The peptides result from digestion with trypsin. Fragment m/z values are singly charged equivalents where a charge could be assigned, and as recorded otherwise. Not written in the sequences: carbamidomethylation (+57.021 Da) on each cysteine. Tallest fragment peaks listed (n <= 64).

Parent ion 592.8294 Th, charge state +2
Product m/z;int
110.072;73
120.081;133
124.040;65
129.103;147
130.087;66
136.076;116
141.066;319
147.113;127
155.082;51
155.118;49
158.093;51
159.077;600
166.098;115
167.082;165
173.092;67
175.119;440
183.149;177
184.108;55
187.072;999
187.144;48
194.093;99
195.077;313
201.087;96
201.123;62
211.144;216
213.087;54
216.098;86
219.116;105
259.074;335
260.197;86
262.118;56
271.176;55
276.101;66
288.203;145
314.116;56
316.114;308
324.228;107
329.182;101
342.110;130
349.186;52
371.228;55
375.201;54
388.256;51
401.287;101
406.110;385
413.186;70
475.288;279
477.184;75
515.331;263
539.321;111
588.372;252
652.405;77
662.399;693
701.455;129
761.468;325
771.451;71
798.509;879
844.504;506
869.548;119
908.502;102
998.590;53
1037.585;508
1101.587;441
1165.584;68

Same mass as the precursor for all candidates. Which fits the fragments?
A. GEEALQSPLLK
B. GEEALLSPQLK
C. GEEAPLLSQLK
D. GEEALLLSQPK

C = GEEAPLLSQLK. Looking at matched b and y ions, we get 7 for A, 8 for B, 11 for C and 6 for D.

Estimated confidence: almost certain
Fragment assignments:
ion	m/z
b2	187.072
y7	798.509
a2	159.077
b3	316.114
y4	475.288
y5	588.372
y1-H2O	129.103
y6	701.455
y1	147.113
y8	869.548
int. PLLSQ	539.321
int. PLL	324.228
int. LSQ	329.182
y2	260.197
int. PLLSQL	652.405
y1-NH3	130.087
y3-NH3	371.228
y9	998.590
y3	388.256